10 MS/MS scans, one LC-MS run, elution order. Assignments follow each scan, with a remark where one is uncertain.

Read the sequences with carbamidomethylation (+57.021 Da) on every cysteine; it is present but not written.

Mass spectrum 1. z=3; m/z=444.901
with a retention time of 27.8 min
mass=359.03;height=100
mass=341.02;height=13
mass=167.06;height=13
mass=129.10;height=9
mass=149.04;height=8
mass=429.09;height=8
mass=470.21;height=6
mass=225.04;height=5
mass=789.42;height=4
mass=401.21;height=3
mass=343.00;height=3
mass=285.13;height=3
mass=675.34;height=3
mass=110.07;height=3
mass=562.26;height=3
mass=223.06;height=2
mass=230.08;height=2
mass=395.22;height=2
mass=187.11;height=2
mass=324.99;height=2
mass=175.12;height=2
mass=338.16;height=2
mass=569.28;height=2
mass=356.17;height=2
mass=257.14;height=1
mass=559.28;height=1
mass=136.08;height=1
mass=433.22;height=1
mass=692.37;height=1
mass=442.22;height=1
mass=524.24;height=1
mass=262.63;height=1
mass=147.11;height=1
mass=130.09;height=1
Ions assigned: 136.08 = immonium Y, 175.12 = y1, 395.22 = y6^2, 401.21 = y3, 559.28 = y9^2, 675.34 = y5-NH3, 692.37 = y5, 789.42 = y6
Proposed sequence: SKDNVPYKPER - 0.85
Elemental formula: C58H93N17O19

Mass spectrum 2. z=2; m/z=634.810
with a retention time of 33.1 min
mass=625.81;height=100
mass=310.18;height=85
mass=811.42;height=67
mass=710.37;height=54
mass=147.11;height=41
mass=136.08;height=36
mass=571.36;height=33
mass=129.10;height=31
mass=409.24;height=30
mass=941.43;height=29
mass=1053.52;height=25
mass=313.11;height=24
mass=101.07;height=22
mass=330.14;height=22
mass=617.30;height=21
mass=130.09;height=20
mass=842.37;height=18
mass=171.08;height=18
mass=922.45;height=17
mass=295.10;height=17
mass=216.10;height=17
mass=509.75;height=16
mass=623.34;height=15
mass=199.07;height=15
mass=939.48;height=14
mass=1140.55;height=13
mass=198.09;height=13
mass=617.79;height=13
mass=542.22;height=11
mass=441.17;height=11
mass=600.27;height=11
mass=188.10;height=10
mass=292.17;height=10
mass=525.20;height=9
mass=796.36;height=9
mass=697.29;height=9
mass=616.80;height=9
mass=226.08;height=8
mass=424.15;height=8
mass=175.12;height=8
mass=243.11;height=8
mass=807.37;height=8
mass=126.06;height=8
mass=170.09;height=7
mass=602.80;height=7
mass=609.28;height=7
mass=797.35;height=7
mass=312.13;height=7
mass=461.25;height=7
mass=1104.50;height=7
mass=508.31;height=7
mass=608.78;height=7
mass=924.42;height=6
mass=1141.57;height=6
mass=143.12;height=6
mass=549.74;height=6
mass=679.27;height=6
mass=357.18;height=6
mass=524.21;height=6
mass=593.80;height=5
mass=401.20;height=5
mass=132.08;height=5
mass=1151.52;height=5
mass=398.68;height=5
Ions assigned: 101.07 = a1, 129.10 = y1-H2O, 130.09 = y1-NH3, 136.08 = immonium Y, 147.11 = y1, 188.10 = a2, 198.09 = b2-H2O, 199.07 = b2-NH3, 216.10 = b2, 243.11 = int. NQ, 292.17 = y2-H2O, 310.18 = y2, 312.13 = b3-H2O, 313.11 = b3-NH3, 330.14 = b3, 401.20 = int. SS(fo)VV, 409.24 = y3, 441.17 = b4-NH3, 508.31 = y4, 542.22 = b5-NH3, 623.34 = y5, 625.81 = parent-H2O^2, 710.37 = y6, 811.42 = y7, 842.37 = b8-H2O, 922.45 = y8-NH3, 939.48 = y8, 941.43 = b9-H2O, 1053.52 = y9, 1104.50 = b10-H2O, 1140.55 = y10
Proposed sequence: QSNQTSS(fo)VVYK - 0.85
Elemental formula: C53H85N15O21

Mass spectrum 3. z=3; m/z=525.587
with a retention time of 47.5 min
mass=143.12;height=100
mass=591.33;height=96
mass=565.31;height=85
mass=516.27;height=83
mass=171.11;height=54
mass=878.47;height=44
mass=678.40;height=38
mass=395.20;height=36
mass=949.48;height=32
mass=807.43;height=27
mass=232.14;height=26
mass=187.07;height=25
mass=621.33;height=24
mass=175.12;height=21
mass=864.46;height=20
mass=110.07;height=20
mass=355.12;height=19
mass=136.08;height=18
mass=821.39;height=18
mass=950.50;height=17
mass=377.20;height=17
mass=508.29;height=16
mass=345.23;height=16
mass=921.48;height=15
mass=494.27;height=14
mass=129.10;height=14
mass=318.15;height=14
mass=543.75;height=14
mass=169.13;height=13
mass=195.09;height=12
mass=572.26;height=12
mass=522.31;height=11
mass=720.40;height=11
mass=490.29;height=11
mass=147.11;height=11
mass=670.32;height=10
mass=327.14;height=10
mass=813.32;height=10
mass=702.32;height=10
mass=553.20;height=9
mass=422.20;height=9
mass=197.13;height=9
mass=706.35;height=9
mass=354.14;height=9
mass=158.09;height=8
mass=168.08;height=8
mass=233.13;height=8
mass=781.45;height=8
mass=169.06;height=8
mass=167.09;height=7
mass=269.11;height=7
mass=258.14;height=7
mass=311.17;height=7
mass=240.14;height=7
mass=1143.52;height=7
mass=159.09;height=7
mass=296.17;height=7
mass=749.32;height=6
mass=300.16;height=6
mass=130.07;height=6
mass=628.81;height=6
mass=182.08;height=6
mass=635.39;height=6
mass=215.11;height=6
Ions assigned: 110.07 = immonium H, 136.08 = immonium Y, 143.12 = a2, 158.09 = y1-NH3, 167.09 = int. GH-CO, 169.13 = int. PV-CO, 171.11 = b2, 175.12 = y1, 195.09 = int. GH, 197.13 = int. PV, 215.11 = y2-NH3, 232.14 = y2, 296.17 = y5^2, 318.15 = b3, 395.20 = y3, 494.27 = y4, 543.75 = y9^2, 572.26 = y10^2, 591.33 = y5, 628.81 = y11^2, 670.32 = y12-CH4SO^2, 702.32 = y12^2, 706.35 = y6, 1143.52 = y10
Proposed sequence: GIM(ox)IGHQDDPVYGR via the M+1 peak - 0.99
Elemental formula: C67H104N20O22S

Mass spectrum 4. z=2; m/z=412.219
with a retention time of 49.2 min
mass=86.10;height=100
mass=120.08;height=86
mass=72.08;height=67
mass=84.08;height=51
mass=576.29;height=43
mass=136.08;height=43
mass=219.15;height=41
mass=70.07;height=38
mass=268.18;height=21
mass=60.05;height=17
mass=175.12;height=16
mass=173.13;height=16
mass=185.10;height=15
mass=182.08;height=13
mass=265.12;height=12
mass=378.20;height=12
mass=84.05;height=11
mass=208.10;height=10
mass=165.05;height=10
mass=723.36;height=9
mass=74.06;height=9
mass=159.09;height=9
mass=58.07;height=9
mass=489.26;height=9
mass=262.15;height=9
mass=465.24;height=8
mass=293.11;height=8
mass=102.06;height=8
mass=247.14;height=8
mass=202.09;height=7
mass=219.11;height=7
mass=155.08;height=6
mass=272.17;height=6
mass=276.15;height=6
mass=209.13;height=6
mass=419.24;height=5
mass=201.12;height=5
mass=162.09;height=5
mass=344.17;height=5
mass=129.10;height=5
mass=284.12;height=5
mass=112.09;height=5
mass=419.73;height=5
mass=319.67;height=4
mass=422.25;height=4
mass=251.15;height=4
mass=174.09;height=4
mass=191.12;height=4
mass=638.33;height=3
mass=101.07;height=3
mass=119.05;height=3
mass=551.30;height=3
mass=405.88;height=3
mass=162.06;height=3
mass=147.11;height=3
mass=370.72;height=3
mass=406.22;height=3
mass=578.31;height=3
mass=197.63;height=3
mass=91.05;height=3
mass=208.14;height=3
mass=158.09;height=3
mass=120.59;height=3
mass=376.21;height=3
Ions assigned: 60.05 = immonium S, 72.08 = immonium V, 112.09 = immonium R-NH3, 120.08 = immonium F, 158.09 = y1-NH3, 159.09 = immonium W, 175.12 = y1, 219.15 = a2, 247.14 = b2, 344.17 = y2-NH3, 489.26 = y4, 576.29 = y5, 723.36 = y6
Proposed sequence: VFSGAWR via the M+1 peak - 0.65

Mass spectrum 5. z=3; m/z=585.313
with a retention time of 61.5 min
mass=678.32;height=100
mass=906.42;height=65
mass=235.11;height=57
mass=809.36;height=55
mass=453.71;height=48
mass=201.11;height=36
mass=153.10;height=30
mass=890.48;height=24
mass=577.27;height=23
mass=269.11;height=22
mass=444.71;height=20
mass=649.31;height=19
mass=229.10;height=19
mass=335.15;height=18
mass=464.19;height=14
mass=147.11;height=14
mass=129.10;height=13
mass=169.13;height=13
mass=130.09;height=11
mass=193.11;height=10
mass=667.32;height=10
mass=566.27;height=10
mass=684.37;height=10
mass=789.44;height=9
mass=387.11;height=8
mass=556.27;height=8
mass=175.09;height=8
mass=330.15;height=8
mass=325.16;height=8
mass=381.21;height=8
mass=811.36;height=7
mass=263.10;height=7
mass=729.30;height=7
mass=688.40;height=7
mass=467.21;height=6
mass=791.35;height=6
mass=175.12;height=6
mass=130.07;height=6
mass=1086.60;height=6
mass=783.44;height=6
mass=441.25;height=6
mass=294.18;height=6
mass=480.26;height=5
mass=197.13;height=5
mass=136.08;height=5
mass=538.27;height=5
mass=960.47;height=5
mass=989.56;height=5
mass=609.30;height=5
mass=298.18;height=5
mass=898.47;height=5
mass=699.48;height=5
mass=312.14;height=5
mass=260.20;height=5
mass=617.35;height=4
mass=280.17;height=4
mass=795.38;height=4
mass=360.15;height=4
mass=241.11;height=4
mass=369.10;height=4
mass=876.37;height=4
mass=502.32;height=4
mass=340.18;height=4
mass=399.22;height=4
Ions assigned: 129.10 = y1-H2O, 130.09 = y1-NH3, 147.11 = y1, 241.11 = a2, 260.20 = y2, 269.11 = b2, 325.16 = b6-H2O^2, 467.21 = b4, 502.32 = y4, 566.27 = b5, 617.35 = y5, 649.31 = b6-H2O, 667.32 = b6, 789.44 = y7, 890.48 = y8, 989.56 = y9, 1086.60 = y10
Proposed sequence: HMPTVTPVTTADEIIK via the M+1 peak - 0.99
Elemental formula: C77H129N19O25S

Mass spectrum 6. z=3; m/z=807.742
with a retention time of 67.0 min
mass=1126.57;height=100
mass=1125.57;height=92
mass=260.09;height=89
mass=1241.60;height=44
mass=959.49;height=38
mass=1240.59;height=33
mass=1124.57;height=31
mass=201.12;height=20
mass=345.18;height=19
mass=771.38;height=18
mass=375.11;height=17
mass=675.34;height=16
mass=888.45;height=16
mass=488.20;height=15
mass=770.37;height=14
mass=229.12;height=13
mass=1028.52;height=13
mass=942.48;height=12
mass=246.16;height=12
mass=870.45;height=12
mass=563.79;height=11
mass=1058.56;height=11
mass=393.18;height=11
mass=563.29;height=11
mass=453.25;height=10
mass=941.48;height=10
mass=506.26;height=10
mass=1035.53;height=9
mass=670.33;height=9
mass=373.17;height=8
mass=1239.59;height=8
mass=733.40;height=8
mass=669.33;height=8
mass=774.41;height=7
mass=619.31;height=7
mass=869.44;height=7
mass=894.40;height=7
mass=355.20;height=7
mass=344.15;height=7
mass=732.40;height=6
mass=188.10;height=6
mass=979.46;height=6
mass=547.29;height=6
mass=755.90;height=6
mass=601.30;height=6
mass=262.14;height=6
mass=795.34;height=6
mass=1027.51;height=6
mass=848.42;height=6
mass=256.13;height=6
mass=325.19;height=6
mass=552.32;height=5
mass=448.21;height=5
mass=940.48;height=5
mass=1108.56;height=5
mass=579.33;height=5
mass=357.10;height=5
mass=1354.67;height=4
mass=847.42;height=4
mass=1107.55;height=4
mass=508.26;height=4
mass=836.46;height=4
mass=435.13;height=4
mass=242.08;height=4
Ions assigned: 201.12 = a2, 229.12 = b2, 246.16 = y2, 325.19 = int. PLN, 373.17 = int. VSDA, 448.21 = y4, 453.25 = int. PLNQ, 547.29 = y5, 552.32 = int. PLNQV, 675.34 = y6, 755.90 = y14^2, 774.41 = y7, 870.45 = y8-H2O, 888.45 = y8, 941.48 = y9-H2O, 959.49 = y9, 1058.56 = y10
Proposed sequence: VESYGQM(ox)VPLNQVANVQVSDAR via the M+1 peak - 0.70; VESYGQMVP(ox)LNQVANVQVSDAR via the M+1 peak - 0.20

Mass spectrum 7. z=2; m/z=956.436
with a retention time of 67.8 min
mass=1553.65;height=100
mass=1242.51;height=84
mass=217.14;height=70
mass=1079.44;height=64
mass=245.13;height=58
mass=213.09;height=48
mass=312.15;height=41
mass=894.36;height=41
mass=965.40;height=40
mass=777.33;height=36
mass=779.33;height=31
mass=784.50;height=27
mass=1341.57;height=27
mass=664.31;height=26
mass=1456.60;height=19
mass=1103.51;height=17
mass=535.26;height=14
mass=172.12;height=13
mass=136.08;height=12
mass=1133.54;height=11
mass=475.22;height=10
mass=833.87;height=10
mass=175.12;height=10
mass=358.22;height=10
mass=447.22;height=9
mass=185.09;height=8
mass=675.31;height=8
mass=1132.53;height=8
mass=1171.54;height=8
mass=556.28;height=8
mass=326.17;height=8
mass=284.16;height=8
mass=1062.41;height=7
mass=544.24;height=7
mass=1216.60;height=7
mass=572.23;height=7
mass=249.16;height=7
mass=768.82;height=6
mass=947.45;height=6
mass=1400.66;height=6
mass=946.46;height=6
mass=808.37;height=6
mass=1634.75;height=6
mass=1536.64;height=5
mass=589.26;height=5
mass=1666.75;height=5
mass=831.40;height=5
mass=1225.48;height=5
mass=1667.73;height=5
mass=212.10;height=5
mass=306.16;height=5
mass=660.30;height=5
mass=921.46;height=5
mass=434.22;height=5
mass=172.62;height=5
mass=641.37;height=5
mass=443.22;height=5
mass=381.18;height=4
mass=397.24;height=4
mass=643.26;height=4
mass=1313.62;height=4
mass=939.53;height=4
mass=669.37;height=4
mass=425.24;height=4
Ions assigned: 136.08 = immonium Y, 175.12 = y1, 185.09 = int. PD-CO, 213.09 = int. PD, 217.14 = a2, 245.13 = b2, 306.16 = y2, 312.15 = int. PDV, 326.17 = int. LPD, 358.22 = b3, 425.24 = int. LPDV, 434.22 = y3, 475.22 = int. PDVY, 535.26 = y4, 589.26 = int. PDVYN, 641.37 = a6, 660.30 = int. PDVYNA, 664.31 = y5, 669.37 = b6, 768.82 = y13-NH3^2, 777.33 = y13^2, 779.33 = y6, 833.87 = y14^2, 894.36 = y7, 946.46 = b8, 965.40 = y8, 1062.41 = y9-NH3, 1079.44 = y9, 1132.53 = b10, 1133.54 = b10 isotope, 1225.48 = y10-NH3, 1242.51 = y10, 1341.57 = y11, 1456.60 = y12, 1553.65 = y13, 1666.75 = y14
Proposed sequence: MLLPDVYNADDETQMR via the M+1 peak - 0.99
Elemental formula: C80H127N21O29S2

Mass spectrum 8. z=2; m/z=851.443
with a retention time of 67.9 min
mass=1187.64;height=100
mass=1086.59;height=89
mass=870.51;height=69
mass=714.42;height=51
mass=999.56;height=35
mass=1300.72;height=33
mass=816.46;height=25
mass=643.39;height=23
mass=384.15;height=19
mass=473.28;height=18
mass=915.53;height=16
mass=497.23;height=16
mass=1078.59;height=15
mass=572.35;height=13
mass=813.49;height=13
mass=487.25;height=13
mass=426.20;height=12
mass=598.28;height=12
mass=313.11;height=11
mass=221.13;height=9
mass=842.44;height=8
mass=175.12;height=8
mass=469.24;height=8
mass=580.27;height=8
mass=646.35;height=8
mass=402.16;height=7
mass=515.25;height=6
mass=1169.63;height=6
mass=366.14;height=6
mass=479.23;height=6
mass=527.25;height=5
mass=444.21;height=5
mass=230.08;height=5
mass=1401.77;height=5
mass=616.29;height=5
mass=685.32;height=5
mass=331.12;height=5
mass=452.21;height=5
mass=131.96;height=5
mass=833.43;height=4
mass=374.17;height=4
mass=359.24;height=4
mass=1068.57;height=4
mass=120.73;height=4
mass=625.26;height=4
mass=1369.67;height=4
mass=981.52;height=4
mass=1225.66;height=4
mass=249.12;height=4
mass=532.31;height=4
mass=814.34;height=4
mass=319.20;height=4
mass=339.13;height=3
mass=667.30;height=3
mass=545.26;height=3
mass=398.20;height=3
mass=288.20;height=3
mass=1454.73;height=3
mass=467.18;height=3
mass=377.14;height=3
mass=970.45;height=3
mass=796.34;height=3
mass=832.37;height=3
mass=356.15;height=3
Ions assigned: 175.12 = y1, 230.08 = int. N(deam)GG, 288.20 = y2, 331.12 = int. N(deam)GGT, 359.24 = y3, 374.17 = a5, 384.15 = b5-H2O, 402.16 = b5, 473.28 = y4, 487.25 = a6, 497.23 = b6-H2O, 515.25 = b6, 572.35 = y5, 598.28 = b7-H2O, 616.29 = b7, 643.39 = y6, 685.32 = b8-H2O, 714.42 = y7, 813.49 = y8, 832.37 = b9, 842.44 = parent-H2O^2, 870.51 = y9, 970.45 = b11-H2O, 999.56 = y10, 1068.57 = y11-H2O, 1086.59 = y11, 1169.63 = y12-H2O, 1187.64 = y12, 1300.72 = y13, 1401.77 = y14
Proposed sequence: AN(deam)GGTLTSEGVAAVNALR - 0.98
Elemental formula: C70H120N22O27

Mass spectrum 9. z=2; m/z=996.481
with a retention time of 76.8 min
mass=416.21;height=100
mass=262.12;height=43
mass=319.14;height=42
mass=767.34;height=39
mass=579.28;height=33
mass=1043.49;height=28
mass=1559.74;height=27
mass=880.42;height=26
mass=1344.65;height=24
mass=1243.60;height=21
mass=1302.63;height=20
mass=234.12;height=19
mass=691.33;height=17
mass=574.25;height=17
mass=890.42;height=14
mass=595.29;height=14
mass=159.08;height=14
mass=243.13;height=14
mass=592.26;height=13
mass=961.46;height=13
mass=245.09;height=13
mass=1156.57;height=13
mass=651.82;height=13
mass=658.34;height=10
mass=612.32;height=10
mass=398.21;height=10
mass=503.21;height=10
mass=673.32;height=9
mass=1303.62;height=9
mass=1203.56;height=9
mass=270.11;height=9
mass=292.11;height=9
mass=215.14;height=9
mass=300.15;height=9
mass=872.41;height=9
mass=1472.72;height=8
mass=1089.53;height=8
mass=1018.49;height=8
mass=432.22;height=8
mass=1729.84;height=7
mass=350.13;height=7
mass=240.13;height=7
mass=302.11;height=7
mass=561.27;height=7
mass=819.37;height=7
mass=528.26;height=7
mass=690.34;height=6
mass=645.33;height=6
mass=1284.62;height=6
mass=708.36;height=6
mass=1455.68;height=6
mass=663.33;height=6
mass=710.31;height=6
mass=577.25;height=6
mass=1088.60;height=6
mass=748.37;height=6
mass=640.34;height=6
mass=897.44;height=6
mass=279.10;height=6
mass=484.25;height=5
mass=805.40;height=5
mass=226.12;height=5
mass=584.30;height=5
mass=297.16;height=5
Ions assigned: 234.12 = a2, 245.09 = b2-NH3, 262.12 = b2, 270.11 = int. PGD, 302.11 = b3-NH3, 319.14 = b3, 398.21 = y4-H2O, 416.21 = y4, 432.22 = b4, 561.27 = y5-H2O, 579.28 = y5, 710.31 = y6, 767.34 = y7, 880.42 = y8, 1043.49 = y9, 1156.57 = y10, 1243.60 = y11, 1344.65 = y12, 1455.68 = y13-NH3, 1472.72 = y13, 1559.74 = y14
Proposed sequence: NFGLSQTSLYLGMYPGDK via the M+1 peak - 0.99
Elemental formula: C90H135N21O28S

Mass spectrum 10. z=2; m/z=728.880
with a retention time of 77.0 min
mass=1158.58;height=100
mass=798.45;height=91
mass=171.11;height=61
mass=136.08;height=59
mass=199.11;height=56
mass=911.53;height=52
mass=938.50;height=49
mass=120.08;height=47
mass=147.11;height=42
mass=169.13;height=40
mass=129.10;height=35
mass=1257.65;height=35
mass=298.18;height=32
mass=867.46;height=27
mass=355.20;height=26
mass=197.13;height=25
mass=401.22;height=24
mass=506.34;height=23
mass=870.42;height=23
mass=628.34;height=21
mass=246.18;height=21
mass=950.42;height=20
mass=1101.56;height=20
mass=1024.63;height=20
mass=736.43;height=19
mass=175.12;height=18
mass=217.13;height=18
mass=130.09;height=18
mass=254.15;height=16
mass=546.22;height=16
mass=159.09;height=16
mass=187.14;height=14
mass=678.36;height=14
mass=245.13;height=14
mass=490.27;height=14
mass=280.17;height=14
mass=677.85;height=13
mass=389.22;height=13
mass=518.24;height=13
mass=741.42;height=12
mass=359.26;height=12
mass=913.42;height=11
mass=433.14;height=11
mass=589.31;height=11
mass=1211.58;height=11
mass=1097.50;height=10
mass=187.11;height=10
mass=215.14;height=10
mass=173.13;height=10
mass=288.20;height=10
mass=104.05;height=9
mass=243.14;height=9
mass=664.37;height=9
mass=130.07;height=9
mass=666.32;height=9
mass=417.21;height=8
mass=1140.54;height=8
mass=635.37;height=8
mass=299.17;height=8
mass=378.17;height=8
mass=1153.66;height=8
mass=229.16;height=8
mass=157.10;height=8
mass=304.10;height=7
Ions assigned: 104.05 = immonium M, 120.08 = immonium F, 129.10 = y1-H2O, 130.09 = y1-NH3, 136.08 = immonium Y, 147.11 = y1, 157.10 = int. VG, 169.13 = int. PV-CO, 171.11 = a2, 197.13 = int. PV, 199.11 = b2, 229.16 = y2-NH3, 246.18 = y2, 254.15 = int. PVG, 280.17 = b3-H2O, 298.18 = b3, 355.20 = b4, 359.26 = y3, 378.17 = int. TEF, 417.21 = int. PVGY, 506.34 = y4, 589.31 = b6, 635.37 = y5, 677.85 = y12^2, 678.36 = y12^2 isotope, 736.43 = y6, 867.46 = y7, 938.50 = y8, 950.42 = b9, 1097.50 = b10, 1101.56 = y9, 1158.58 = y10, 1257.65 = y11
Proposed sequence: TPVGYAMTEFLVK via the M+1 peak - 0.99
Elemental formula: C68H106N14O19S

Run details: Sampled organism(s): Segatella baroniae B14. Protein extraction, SDS-PAGE, in-gel tryptic digest, STAGE tips; nano-LC (C18, 110 min gradient) on Q Exactive HF-X, label-free quantification with MaxQuant. Experimental condition: strain: B14; material: cells; medium: M2-B. Digestion was done with trypsin. Fragmentation was carried out by HCD.